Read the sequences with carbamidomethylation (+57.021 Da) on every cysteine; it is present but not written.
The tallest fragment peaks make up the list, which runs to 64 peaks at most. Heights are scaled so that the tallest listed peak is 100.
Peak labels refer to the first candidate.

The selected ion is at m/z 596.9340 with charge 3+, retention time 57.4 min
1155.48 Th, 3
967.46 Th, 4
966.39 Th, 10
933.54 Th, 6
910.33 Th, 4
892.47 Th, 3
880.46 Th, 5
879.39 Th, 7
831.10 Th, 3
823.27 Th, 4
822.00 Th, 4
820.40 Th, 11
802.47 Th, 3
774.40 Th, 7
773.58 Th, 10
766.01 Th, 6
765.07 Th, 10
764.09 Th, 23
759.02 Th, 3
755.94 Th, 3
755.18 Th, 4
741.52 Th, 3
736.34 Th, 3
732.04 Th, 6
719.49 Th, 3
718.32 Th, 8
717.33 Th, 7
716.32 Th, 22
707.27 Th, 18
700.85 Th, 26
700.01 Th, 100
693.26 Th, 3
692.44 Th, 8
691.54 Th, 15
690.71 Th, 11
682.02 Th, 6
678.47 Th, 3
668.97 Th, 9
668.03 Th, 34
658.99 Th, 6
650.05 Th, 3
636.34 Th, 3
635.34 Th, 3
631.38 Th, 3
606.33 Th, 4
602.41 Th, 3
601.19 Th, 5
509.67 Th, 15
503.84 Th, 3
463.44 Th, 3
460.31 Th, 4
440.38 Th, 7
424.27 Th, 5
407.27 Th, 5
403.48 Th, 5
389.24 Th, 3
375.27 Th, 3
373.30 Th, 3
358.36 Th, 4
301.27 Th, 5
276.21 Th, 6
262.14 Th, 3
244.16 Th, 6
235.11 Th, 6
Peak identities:
235.11 a2
244.16 y2
389.24 y3-H2O
407.27 y3
440.38 y7^2
509.67 y13^3
601.19 y5
635.34 b5
690.71 y12-H2O^2
691.54 b12^2 or y12-NH3^2
700.01 y12^2
716.32 y6
717.33 y6+i
718.32 b6-H2O
719.49 b6-H2O+i
736.34 b6
764.09 y13^2
773.58 b13^2
822.00 b14^2
823.27 b7
879.39 y7
880.46 y7+i
910.33 b8
966.39 y8
967.46 y8+i
Best candidate: DFKPM(ox)TSSYDGHYPK
Estimated probability: 0.99
Elemental formula: C80H113N19O26S
Theoretical neutral mass: 1787.7825 Da
Bonds covered: 11 of 14
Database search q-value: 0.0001
Protein: ATP-dependent RNA helicase (rhlB, Q6MHS8)
Protein positions: 399-413
Species: Bdellovibrio bacteriovorus
Precursor neutral mass: 1787.780 Da
Residues whose order the peaks leave open: D1-F2, P4-M5, G11-H12

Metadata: The sample: organism: Bdellovibrio bacteriovorus; material: cells; extract: sucrose gradient top fraction (soluble cytosolic proteins); method: LTQ Orbitrap Velos, CID, 120 min stepped gradient. Protein digestion was performed with trypsin. Note that fragmentation was by CID. Fragment masses are of low resolution, good to about 0.5 m/z.